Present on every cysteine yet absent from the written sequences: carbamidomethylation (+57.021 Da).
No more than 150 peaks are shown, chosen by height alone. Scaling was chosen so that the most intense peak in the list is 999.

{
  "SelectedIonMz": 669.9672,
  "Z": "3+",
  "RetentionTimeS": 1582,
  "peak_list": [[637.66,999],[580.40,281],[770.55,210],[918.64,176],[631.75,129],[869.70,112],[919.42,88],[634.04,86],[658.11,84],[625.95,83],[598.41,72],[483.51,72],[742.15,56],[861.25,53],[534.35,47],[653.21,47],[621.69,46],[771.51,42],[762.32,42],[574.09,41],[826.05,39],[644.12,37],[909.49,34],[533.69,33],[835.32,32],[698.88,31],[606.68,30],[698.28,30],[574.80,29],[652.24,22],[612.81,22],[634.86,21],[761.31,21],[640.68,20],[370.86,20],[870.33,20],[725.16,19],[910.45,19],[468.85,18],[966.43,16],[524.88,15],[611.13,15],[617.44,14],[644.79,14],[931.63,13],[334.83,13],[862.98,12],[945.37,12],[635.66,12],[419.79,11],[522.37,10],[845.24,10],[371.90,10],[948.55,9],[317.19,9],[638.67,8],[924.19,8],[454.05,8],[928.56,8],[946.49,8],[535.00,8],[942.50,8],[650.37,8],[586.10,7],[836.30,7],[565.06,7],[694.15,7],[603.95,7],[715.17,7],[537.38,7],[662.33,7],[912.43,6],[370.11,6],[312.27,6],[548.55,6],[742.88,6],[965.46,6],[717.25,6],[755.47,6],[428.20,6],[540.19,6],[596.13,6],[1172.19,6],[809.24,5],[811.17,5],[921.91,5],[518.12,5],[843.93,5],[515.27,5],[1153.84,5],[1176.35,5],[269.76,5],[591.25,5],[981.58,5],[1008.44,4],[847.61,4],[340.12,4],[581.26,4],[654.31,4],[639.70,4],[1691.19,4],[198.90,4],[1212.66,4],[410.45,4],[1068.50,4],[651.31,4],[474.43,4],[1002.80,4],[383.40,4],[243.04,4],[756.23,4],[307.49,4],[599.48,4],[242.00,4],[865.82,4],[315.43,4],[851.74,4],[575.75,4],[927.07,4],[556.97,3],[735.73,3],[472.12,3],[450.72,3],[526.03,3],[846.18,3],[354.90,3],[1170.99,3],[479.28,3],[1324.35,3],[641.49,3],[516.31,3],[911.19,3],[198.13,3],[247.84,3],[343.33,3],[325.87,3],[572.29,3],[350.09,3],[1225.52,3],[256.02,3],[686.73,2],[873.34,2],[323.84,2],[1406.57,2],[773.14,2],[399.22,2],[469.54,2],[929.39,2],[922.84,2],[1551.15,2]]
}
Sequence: TAS[+79.9663]EGSEAETPEAPKQPAK
Match probability: 0.50
Competing matches: TASEGS[+79.9663]EAETPEAPKQPAK (0.35); T[+79.9663]ASEGSEAETPEAPKQPAK (0.10)
Same sequence; the site is what is uncertain.
Taxon: Mus musculus
Assignments (best match):
637.66: parent-H3PO4^3
770.55: y15^2
918.64: y17^2
869.70: y17-H3PO4^2
634.04: y12^2
598.41: y11^2
483.51: y9^2
621.69: b13-H3PO4^2
826.05: y16-H2O^2
644.12: b7-H3PO4
909.49: y17-H2O^2
533.69: y10^2
835.32: y16^2
698.28: y13^2
612.81: y17^3
761.31: y15-H2O^2

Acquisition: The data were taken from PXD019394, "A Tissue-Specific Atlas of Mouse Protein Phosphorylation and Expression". Organism of origin: Mus musculus. Conditions of this sample: run type: fraction series; material: testis; extract: phosphopeptides, SCX-IMAC enrichment; fraction: 8. Protease: trypsin. Note that the data were acquired on LTQ Orbitrap with CID fragmentation. The fragment scans are low resolution (about ±0.5 m/z).